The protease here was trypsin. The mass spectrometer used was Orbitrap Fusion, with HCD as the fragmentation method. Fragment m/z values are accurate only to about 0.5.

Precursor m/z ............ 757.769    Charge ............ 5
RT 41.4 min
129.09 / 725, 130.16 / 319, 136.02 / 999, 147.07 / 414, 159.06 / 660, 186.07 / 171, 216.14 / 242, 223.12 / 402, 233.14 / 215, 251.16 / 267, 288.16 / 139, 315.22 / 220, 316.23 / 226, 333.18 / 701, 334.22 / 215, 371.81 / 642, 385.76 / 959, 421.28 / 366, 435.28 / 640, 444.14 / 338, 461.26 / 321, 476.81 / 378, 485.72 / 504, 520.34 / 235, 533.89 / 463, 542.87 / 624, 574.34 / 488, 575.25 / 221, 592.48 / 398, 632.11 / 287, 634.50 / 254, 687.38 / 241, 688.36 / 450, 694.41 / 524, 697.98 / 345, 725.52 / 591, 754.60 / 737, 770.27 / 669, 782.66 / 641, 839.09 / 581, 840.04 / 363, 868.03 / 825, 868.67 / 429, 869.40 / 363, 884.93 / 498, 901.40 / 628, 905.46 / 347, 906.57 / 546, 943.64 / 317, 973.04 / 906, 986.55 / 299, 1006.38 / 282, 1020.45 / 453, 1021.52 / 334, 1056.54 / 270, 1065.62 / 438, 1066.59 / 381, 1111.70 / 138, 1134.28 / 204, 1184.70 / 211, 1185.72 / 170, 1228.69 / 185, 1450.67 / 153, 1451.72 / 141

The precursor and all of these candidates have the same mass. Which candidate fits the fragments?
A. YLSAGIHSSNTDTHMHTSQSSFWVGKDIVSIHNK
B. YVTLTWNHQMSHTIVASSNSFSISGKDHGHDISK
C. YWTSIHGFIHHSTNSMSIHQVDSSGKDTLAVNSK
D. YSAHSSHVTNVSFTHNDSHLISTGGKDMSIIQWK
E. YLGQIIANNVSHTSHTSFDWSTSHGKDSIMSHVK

Answer: D (YSAHSSHVTNVSFTHNDSHLISTGGKDMSIIQWK). Compare the matched b and y ions: 6 for A, 8 for B, 5 for C, 32 for D and 5 for E.

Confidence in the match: 99%
Ion assignments:
imm. Y 136.02
b7^2 385.76
y26^3 973.04
y1-H2O 129.09
y2 333.18
b7 770.27
imm. W 159.06
b8^2 435.28
y24^3 901.40
b10^2 542.87
y15^2 or y22^3 839.09
b9^2 485.72
y4 574.34
y8 1020.45
y19^2 1065.62
y1 147.07
a2 223.12
b11^2 592.48
b8 869.40
y7 905.46
y8 13C 1021.52
y3 461.26
b18^2 986.55
y11^2 632.11
y19-H2O^2 or a10 1056.54
b2 251.16
y17^3 634.50
y5 687.38
y2-NH3 316.23
y4 13C 575.25
y2-H2O 315.22
b2-H2O 233.14
y21^2 1184.70
y20^2 1134.28
y13 1450.67
y13 13C 1451.72
y4^2 288.16
b20^2 1111.70